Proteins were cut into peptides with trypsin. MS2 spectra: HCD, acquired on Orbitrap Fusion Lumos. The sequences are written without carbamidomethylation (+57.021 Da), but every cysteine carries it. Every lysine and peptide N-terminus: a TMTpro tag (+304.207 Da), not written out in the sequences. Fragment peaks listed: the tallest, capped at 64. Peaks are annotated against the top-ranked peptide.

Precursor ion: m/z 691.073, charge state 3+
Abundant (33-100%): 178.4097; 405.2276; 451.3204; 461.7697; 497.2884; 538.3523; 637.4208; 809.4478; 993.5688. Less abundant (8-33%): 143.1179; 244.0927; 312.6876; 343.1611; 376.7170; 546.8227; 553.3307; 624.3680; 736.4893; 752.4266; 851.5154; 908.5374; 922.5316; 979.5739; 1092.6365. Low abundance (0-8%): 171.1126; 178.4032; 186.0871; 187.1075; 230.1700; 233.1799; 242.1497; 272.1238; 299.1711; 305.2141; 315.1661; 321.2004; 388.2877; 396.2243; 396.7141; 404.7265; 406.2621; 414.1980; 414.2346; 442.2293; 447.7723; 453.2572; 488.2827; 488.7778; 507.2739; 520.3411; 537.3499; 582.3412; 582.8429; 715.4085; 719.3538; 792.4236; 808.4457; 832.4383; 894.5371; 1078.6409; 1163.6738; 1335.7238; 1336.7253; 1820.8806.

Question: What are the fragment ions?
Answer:
451.3204 y1
538.3523 y2
637.4208 y3
736.4893 y4
851.5154 y5
908.5374 y6
979.5739 y7
1078.6409 y8
406.2621 b1
553.3307 b2
624.3680 b3
752.4266 b4
809.4478 b5
922.5316 b6
993.5688 b7
1092.6365 b8
1163.6738 b9
1335.7238 b11
520.3411 y2-H2O
792.4236 b5-NH3
894.5371 a6
143.1179 GL-CO internal
171.1126 GL internal
186.0871 QG internal
187.1075 VS internal
242.1497 GLA internal
244.0927 AGD internal
272.1238 GDV internal
299.1711 QGL internal
343.1611 VAGD internal
305.2141 whole tag
1336.7253 b11 isotope

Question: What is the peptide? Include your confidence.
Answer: TFAQGLAVAGDVVSK
Match confidence: very strong, 99%